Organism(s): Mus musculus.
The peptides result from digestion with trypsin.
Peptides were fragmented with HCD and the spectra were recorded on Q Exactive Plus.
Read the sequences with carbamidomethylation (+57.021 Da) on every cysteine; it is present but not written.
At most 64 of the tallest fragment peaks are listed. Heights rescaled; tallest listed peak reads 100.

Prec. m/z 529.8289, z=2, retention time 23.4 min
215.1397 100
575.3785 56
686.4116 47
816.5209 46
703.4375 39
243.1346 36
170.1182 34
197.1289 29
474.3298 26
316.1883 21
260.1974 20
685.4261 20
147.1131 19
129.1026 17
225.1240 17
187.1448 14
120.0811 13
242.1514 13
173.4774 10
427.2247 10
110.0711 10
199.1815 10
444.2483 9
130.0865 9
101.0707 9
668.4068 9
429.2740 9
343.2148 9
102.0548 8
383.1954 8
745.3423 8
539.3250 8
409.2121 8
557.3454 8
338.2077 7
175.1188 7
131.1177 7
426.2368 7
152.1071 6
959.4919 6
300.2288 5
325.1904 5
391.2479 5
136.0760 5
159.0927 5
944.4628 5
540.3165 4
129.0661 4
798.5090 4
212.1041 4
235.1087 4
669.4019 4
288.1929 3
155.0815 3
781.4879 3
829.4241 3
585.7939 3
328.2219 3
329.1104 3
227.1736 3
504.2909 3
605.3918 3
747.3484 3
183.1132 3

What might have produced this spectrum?
  ELLQTK[hydroxyisobutyryl]LK [90%]

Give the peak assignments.
a(2): 215.14
y(4): 575.38
y(5)-NH3: 686.41
y(6): 816.52
y(5): 703.44
b(2): 243.13
y(3): 474.33
int. TK[hydroxyisobutyryl]: 316.19
y(2): 260.20
y(5)-H2O: 685.43
y(1): 147.11
y(1)-H2O: 129.10
b(2)-H2O: 225.12
int. LQ: 242.15
int. QTK[hydroxyisobutyryl]: 444.25
y(1)-NH3: 130.09
imm. Q: 101.07
int. TK[hydroxyisobutyryl]L: 429.27
y(5)-H2O++: 343.21
a(1): 102.05
b(3)-H2O: 338.21
int. QTK[hydroxyisobutyryl]-H2O: 426.24
y(6)-H2O: 798.51
y(4)++: 288.19
a(3): 328.22

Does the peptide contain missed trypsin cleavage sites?
None.

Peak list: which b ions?
b2.

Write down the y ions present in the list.
y1, y2, y3, y4, y5 and y6.

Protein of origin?
Fatty acid CoA ligase Acsl3 (Acsl3, Q9CZW4), residues 215 to 222.